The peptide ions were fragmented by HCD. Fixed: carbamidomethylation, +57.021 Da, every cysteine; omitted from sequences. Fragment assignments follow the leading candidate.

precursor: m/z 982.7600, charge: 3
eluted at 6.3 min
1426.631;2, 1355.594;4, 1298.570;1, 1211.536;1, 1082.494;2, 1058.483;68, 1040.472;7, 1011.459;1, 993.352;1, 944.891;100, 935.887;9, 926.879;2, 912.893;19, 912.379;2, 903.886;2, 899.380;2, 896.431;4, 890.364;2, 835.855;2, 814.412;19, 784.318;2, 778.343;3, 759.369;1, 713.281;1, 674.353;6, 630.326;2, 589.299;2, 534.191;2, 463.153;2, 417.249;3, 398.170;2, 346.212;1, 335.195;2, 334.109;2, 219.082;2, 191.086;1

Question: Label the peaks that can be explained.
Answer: 191.09 [int(M[Oxidation]A-CO)]; 219.08 [int(M[Oxidation]A)]; 334.11 [int(M[Oxidation]AD)]; 335.20 [y3]; 463.15 [int(M[Oxidation]ADE)]; 630.33 [y6]; 759.37 [y7]; 778.34 [y15^2]; 835.86 [y16^2]; 896.43 [y8]; 912.89 [y18-CH4SO^2]; 935.89 [y18-H2O^2]; 944.89 [y18^2]; 1011.46 [y9]; 1082.49 [y10]; 1211.54 [y11]; 1298.57 [y12]; 1355.59 [y13]; 1426.63 [y14]

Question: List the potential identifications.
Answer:
1. STFESKSYKM[Oxidation]ADEAGSEADHEGTHSTK (0.90)

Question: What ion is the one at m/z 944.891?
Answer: m/z 944.891, ion y18^2, the last 18 residues (MADEAGSEADHEGTHSTK), charge 2+.

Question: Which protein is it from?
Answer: Fibrinogen alpha chain (FGA, P02671), residues 594 to 620.

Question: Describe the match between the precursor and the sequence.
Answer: Compared with the calculated m/z (982.7613), the error amounts to -1.3 ppm.